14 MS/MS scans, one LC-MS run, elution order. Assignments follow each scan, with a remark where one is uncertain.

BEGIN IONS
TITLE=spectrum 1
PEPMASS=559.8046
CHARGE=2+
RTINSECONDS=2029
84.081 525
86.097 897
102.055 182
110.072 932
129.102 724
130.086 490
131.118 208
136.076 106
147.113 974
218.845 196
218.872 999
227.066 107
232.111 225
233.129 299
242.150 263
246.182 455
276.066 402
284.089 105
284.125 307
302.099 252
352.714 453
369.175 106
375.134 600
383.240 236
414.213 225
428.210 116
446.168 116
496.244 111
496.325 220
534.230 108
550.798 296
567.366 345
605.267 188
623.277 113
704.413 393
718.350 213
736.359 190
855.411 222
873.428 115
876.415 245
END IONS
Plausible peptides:
#1 EN[Deamidated]GIHAIHVK, 98%
Peak assignments: 84.081 -> immonium K-NH3 | 86.097 -> immonium L/I | 102.055 -> a1 | 110.072 -> immonium H | 129.102 -> y1-H2O | 130.086 -> y1-NH3 | 147.113 -> y1 | 227.066 -> b2-H2O | 246.182 -> y2 | 284.089 -> b3-H2O | 302.099 -> b3 | 352.714 -> y6^2 | 383.240 -> y3 | 428.210 -> b8-H2O^2 | 496.325 -> y4 | 534.230 -> b5-H2O | 550.798 -> p-H2O^2 | 567.366 -> y5 | 605.267 -> b6-H2O | 623.277 -> b6 | 704.413 -> y6 | 718.350 -> b7-H2O | 736.359 -> b7 | 855.411 -> b8-H2O | 873.428 -> b8

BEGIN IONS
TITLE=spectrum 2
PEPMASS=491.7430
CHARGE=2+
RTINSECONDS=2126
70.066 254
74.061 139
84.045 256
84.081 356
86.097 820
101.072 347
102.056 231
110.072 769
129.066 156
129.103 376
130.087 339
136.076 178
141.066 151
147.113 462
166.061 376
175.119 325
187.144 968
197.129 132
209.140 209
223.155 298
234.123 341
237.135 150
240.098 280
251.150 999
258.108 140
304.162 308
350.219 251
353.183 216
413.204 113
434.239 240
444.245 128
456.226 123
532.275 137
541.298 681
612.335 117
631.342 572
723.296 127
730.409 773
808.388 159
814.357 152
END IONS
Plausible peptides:
#1 ADQEISGLK with a sodium ion in place of a proton (+21.982 Da); the site is not settled, 40%
#2 TC[Carbamidomethyl]MRRMK, 15%
More than one peptide fits the precursor and some of the fragments.
Peak assignments (best match): 84.045 -> immonium Q-NH3 | 84.081 -> immonium K-NH3 | 86.097 -> immonium L/I | 101.072 -> immonium Q | 129.103 -> y1-H2O | 130.087 -> y1-NH3 | 147.113 -> y1 | 456.226 -> y8^2 | 723.296 -> b7

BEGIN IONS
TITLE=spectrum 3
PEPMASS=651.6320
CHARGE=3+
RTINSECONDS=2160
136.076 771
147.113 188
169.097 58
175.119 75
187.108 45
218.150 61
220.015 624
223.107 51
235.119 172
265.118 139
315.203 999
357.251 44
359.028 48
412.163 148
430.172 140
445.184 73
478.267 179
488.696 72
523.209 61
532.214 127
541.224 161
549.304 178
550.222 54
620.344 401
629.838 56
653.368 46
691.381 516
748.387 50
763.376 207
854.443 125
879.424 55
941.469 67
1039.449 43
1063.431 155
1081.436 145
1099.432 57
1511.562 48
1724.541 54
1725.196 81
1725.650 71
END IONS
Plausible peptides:
#1 EYHPHSSSSSYAAAYPAK, 99%
Source protein: QKR58E-1 (qkr58E-1, O44435)
Location: 333-350
Taxon: Drosophila melanogaster
Peak assignments: 136.076 -> immonium Y | 147.113 -> y1 | 169.097 -> PA internal | 218.150 -> y2 | 235.119 -> HP internal | 265.118 -> a2 | 315.203 -> y3 | 412.163 -> b3-H2O | 430.172 -> b3 | 478.267 -> y4 | 541.224 -> b10-H2O^2 | 549.304 -> y5 | 550.222 -> b10^2 | 620.344 -> y6 | 691.381 -> y7 | 854.443 -> y8 | 941.469 -> y9 | 1081.436 -> b10-H2O

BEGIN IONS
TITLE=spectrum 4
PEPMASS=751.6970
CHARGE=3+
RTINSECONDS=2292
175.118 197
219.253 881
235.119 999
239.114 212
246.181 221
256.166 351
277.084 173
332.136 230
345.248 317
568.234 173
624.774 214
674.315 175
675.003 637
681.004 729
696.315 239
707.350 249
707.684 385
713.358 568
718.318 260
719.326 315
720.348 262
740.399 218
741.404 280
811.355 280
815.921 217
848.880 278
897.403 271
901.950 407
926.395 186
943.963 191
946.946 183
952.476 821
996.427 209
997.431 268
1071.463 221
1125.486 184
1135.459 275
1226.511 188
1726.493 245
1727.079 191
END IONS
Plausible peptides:
#1 DPHTGDIK[Carbamidomethyl]SQAEERDGDVVK, 25%
#2 DPHTGDIKSQAEE[Carbamidomethyl]RDGDVVK, 5%
Positional isomers that this scan does not fully resolve.
Peak assignments (best match): 246.181 -> y2 | 332.136 -> b3-H2O | 345.248 -> y3 | 681.004 -> y18^3 | 713.358 -> y19^3 | 718.318 -> b7-H2O | 815.921 -> y14^2 | 897.403 -> b16^2 | 901.950 -> y16^2 | 943.963 -> y17-NH3^2 | 952.476 -> y17^2

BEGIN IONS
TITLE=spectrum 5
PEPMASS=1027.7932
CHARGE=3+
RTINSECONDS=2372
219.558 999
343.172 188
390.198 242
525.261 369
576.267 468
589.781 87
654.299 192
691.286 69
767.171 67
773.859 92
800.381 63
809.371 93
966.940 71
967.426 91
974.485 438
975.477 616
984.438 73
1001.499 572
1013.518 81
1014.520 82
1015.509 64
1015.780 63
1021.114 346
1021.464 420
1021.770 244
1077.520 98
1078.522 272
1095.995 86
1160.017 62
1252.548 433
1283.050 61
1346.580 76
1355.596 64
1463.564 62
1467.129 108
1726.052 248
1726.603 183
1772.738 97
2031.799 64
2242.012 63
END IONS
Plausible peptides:
#1 EGRPPRPSGDEEPAAAGEEGAEGAADGEGGEK picked at isotope +2, 90%
Source protein: Stretchin-Mlck, isoform R (Strn-Mlck, A1ZA73)
Location: 1449-1480
Taxon: Drosophila melanogaster
Peak assignments: 343.172 -> b3 | 390.198 -> y4 | 525.261 -> b10^2 | 576.267 -> y6 | 589.781 -> b11^2 | 654.299 -> b12^2 | 691.286 -> y7 | 773.859 -> b15^2 | 800.381 -> b16-H2O^2 | 809.371 -> b16^2 | 966.940 -> b19^2 | 1021.114 -> p-H2O^3 | 1021.464 -> p-NH3^3 | 1252.548 -> b26^2 | 1467.129 -> b31^2 | 1772.738 -> y20

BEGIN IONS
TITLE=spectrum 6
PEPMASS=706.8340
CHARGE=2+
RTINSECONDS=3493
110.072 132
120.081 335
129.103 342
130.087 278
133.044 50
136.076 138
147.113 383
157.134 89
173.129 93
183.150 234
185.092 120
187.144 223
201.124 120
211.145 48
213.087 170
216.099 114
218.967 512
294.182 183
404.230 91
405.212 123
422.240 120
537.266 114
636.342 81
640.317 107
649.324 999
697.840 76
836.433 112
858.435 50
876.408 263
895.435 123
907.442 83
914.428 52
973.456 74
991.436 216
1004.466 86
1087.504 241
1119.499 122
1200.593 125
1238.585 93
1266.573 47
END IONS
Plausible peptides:
#1 DPLNDTVVDQFK, carrying a sodium ion in place of a proton (+21.982 Da) at an undetermined site, 90%
Peak assignments: 120.081 -> immonium F | 129.103 -> y1-H2O | 130.087 -> y1-NH3 | 147.113 -> y1 | 173.129 -> TV-CO internal | 183.150 -> PL-CO internal | 185.092 -> a2 | 201.124 -> TV internal | 211.145 -> PL internal | 213.087 -> b2 | 294.182 -> y2 | 404.230 -> y3-H2O | 405.212 -> y3-NH3 | 422.240 -> y3 | 537.266 -> y4 | 636.342 -> y5 | 640.317 -> y11-H2O^2 | 649.324 -> y11^2 | 876.408 -> b8 | 973.456 -> y8 | 991.436 -> b9 | 1087.504 -> y9 | 1119.499 -> b10 | 1200.593 -> y10 | 1266.573 -> b11

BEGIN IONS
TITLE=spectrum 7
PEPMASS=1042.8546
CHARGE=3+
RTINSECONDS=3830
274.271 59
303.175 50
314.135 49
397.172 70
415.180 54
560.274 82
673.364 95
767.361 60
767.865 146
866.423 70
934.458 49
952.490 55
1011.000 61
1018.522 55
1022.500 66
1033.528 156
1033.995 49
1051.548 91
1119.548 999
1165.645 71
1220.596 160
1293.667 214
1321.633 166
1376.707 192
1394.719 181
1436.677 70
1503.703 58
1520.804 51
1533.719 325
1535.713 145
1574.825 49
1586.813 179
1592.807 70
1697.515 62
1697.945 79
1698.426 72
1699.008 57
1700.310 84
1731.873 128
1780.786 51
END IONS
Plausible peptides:
#1 AQSIQSLHSVLETPTPDTTPSFDELQQR picked at isotope +1, 90%
Source protein: Combover, isoform A (cmb, Q9VU76)
Location: 312-339
Taxon: Drosophila melanogaster
Peak assignments: 303.175 -> y2 | 314.135 -> TPD internal | 415.180 -> TPDT internal | 560.274 -> y9^2 | 673.364 -> y5 | 767.361 -> y13^2 | 767.865 -> y13^2 13C | 866.423 -> y15^2 | 934.458 -> b9-H2O | 952.490 -> b9 | 1022.500 -> y8 | 1033.528 -> b10-H2O | 1051.548 -> b10 | 1119.548 -> y9 | 1220.596 -> y10 | 1293.667 -> b12 | 1321.633 -> y11 | 1376.707 -> b13-H2O | 1394.719 -> b13 | 1436.677 -> y12 | 1533.719 -> y13 | 1574.825 -> b15-H2O | 1592.807 -> b15

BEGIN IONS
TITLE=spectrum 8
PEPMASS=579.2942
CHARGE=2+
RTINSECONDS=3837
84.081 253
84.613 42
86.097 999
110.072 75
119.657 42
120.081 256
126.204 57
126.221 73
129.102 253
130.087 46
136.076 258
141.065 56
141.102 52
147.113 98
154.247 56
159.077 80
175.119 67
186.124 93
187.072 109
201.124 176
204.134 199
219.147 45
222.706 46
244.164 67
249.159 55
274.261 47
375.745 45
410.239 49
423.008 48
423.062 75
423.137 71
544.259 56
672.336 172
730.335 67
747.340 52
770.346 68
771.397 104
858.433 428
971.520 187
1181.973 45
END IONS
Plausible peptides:
#1 ADLSVFDALGK and a sodium ion in place of a proton (+21.982 Da), position not fixed by the fragments, 90%
Source protein: Probable elongation factor 1-beta (eEF1beta, O96827)
Location: 33-43
Taxon: Drosophila melanogaster
Peak assignments: 84.081 -> immonium K-NH3 | 86.097 -> immonium L/I | 120.081 -> immonium F | 129.102 -> y1-H2O | 130.087 -> y1-NH3 | 147.113 -> y1 | 159.077 -> a2 | 186.124 -> y2-H2O | 187.072 -> b2 | 201.124 -> LS internal | 204.134 -> y2 | 672.336 -> y6 | 770.346 -> b7 | 771.397 -> y7 | 858.433 -> y8 | 971.520 -> y9

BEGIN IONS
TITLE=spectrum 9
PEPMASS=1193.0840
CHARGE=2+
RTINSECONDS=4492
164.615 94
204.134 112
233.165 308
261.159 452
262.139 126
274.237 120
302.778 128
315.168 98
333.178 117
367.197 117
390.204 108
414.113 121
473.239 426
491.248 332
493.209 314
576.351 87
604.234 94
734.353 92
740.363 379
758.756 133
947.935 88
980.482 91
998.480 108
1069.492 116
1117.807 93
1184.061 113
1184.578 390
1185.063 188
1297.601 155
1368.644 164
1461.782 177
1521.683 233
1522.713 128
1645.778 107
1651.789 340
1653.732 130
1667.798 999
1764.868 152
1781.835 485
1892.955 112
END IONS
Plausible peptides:
#1 IFETINPTTAEVIAEIQC[Carbamidomethyl]ADK with a sodium ion in place of a proton (+21.982 Da) (unlocalised), 90%
Peak assignments: 233.165 -> a2 | 261.159 -> b2 | 262.139 -> y2 | 315.168 -> y3-H2O | 333.178 -> y3 | 390.204 -> b3 | 473.239 -> b4-H2O | 491.248 -> b4 | 493.209 -> y4 | 604.234 -> y5-NH3 | 734.353 -> y6 | 998.480 -> y18^2 | 1069.492 -> y9 | 1184.061 -> p-H2O^2 | 1184.578 -> p-NH3^2 | 1297.601 -> y11 | 1368.644 -> y12 | 1651.789 -> b15 | 1667.798 -> y15 | 1781.835 -> y16 | 1892.955 -> b17

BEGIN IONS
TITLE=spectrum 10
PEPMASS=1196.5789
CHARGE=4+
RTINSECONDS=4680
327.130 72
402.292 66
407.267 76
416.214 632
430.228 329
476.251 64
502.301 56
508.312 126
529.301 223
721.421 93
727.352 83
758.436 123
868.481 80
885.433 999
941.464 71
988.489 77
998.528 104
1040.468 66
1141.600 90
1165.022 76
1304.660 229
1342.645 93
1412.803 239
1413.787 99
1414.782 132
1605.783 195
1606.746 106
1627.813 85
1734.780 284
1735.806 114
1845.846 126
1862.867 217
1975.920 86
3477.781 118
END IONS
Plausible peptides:
#1 VMAN[Deamidated]DWLTNYEKITDMIVPRSSQLIQEDADYC[Carbamidomethyl]LFNVTLFK picked at isotope +1, 35%
#2 VMANDWLTN[Deamidated]YEKITDMIVPRSSQLIQEDADYC[Carbamidomethyl]LFNVTLFK picked at isotope +1, 30%
#3 VMANDWLTNYEKITDMIVPRSSQLIQEDADYC[Carbamidomethyl]LFNVTLFK picked at isotope +2, 15%
#4 VMANDWLTNYEKITDMIVPRSSQ[Deamidated]LIQEDADYC[Carbamidomethyl]LFNVTLFK picked at isotope +1, 10%
The extra dalton could be deamidation or an isotope peak.
Source protein: V-type proton ATPase subunit C (Vha44, Q9V7N5)
Location: 641-680
Taxon: Drosophila melanogaster
Peak assignments (best match): 407.267 -> y3 | 416.214 -> SSQL internal | 508.312 -> y4 | 721.421 -> y6 | 868.481 -> y7 | 988.489 -> y16^2 | 1141.600 -> y9 | 1304.660 -> y10 | 1605.783 -> y13 | 1734.780 -> y14 | 1845.846 -> y15-NH3 | 1862.867 -> y15 | 1975.920 -> y16

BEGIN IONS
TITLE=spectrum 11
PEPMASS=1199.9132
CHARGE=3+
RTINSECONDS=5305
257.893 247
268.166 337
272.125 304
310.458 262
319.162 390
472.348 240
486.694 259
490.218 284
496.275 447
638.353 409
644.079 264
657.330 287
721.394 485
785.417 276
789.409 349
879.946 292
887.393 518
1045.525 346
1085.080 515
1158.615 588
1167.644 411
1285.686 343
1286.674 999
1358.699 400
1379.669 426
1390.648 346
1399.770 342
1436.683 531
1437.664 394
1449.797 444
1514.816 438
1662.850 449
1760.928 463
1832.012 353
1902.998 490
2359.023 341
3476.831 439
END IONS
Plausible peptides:
#1 TDGEEELITNLN[Deamidated]DVYNLGTFAQIQELQDLGDK picked at isotope +1, 20%
#2 TDGEEELITN[Deamidated]LNDVYNLGTFAQIQELQDLGDK picked at isotope +1, 15%
#3 TDGEEELITNLNDVYN[Deamidated]LGTFAQIQELQDLGDK picked at isotope +1, 15%
#4 TDGEEELITNLNDVYNLGTFAQIQELQDLGDK picked at isotope +2, 10%
The extra dalton could be deamidation or an isotope peak.
Peak assignments (best match): 319.162 -> y3 | 657.330 -> y6-H2O | 879.946 -> y16-NH3^2 | 887.393 -> b8 | 1045.525 -> y9 | 1158.615 -> y10 | 1286.674 -> y11 | 1662.850 -> y15

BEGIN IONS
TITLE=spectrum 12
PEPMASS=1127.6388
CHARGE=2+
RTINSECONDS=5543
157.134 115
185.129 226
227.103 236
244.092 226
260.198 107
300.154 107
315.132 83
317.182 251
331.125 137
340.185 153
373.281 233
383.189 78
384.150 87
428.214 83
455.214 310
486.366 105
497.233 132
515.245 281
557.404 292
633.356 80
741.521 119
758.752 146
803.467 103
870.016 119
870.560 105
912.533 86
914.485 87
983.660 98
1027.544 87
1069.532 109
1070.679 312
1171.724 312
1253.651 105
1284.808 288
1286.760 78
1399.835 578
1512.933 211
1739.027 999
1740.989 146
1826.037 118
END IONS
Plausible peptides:
#1 LADQSPELDLTSLEALAILLK picked at isotope +1, 99%
Source protein: Phospholipase A2 activating protein homolog (Plap, Q9GUB1)
Location: 575-595
Taxon: Drosophila melanogaster
Peak assignments: 157.134 -> a2 | 185.129 -> b2 | 227.103 -> PE internal | 244.092 -> DQ internal | 260.198 -> y2 | 300.154 -> b3 | 315.132 -> ADQ internal | 331.125 -> DQS internal | 340.185 -> PEL internal | 373.281 -> y3 | 428.214 -> b4 | 455.214 -> PELD internal | 486.366 -> y4 | 497.233 -> b5-H2O | 515.245 -> b5 | 557.404 -> y5 | 741.521 -> y7 | 870.016 -> y16^2 | 870.560 -> y8 | 983.660 -> y9 | 1070.679 -> y10 | 1171.724 -> y11 | 1284.808 -> y12 | 1399.835 -> y13 | 1512.933 -> y14 | 1739.027 -> y16 | 1826.037 -> y17

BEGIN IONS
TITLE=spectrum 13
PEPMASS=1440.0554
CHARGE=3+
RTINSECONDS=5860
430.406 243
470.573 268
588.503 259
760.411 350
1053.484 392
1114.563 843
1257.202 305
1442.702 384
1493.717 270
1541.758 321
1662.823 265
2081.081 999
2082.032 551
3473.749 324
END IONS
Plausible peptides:
#1 FLGPEIFFHPEFSNPDFTIPLSEIVDNVIQNC[Carbamidomethyl]PIDVR picked at isotope +2, 55%
Peak assignments: 1053.484 -> b18-NH3^2 | 1114.563 -> y9 | 1442.702 -> y12 | 1541.758 -> y13 | 1662.823 -> b14 | 2081.081 -> y18

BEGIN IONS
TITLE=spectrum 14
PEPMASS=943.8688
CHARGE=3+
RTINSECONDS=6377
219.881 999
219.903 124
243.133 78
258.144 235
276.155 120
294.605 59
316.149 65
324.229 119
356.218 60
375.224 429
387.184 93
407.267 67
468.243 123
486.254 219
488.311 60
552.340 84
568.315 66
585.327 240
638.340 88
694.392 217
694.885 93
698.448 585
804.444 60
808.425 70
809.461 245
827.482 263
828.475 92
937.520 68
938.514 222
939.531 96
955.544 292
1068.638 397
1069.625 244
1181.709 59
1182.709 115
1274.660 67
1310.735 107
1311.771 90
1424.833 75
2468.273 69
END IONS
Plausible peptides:
#1 VSLDAVASTVTFTLLEILQEPLIVEK picked at isotope +1, 90%
Source protein: Probable cytochrome P450 310a1 (Cyp310a1, Q9VJ71)
Location: 283-308
Taxon: Drosophila melanogaster
Peak assignments: 243.133 -> LE internal | 258.144 -> y2-H2O | 276.155 -> y2 | 316.149 -> SLD internal | 324.229 -> PLI internal | 356.218 -> LLE internal | 375.224 -> y3 | 387.184 -> SLDA internal | 468.243 -> b5-H2O | 486.254 -> b5 | 488.311 -> y4 | 552.340 -> PLIVE internal | 585.327 -> b6 | 638.340 -> b7-H2O | 698.448 -> y6 | 809.461 -> y7-H2O | 827.482 -> y7 | 937.520 -> p-H2O^3 | 938.514 -> y8-NH3 | 955.544 -> y8 | 1068.638 -> y9 | 1181.709 -> y10 | 1182.709 -> y10 13C | 1274.660 -> b13-H2O | 1310.735 -> y11

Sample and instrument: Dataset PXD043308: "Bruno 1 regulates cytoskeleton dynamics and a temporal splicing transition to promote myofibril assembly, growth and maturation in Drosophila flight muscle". The sample originates from Drosophila melanogaster. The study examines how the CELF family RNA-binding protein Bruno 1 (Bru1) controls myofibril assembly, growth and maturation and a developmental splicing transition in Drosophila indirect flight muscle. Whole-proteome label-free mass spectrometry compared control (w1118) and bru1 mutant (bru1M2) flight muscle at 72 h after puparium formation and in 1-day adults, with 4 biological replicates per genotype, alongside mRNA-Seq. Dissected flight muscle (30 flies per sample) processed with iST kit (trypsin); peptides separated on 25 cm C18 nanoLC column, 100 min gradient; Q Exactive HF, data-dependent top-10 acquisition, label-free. Enzymatic digestion was performed using trypsin. MS/MS on Q Exactive HF, fragmentation by HCD.